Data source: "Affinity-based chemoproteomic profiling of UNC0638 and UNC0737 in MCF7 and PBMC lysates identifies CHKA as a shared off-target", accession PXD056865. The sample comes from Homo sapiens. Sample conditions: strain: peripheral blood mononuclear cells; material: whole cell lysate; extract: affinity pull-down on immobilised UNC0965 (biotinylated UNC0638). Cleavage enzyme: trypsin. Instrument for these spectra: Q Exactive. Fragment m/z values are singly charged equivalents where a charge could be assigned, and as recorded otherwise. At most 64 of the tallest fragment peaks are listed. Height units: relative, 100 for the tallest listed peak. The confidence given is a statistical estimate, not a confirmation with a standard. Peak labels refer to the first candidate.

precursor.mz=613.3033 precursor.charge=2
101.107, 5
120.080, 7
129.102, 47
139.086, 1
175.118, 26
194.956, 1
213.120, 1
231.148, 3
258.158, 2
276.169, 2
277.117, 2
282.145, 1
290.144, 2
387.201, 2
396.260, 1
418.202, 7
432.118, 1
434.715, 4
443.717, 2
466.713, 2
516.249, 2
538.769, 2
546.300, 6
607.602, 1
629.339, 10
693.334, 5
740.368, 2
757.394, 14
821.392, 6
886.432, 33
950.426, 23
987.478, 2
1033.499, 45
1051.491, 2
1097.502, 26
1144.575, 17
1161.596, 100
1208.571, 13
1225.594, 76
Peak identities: a1 101.107; F immonium 120.080; y1 175.118; b2-H2O 258.158; b2 276.169; y2 290.144; b3-H2O 387.201; y3 418.202; y7-H2O++ 466.713; b4-NH3 516.249; y4 546.300; y5-CH4SO 629.339; y5 693.334; y6-CH4SO 757.394; y6 821.392; y7-CH4SO 886.432; y7 950.426; y8-CH4SO 1033.499; b8 1051.491; y8 1097.502; parent 1225.594
First choice: KFEQM(ox)KQDR (0.99)
PTMs: oxidation on M5; Chemical formula: C51H84N16O17S; Calculated monoisotopic mass: 1224.5921 Da; Matched intensity: 60%; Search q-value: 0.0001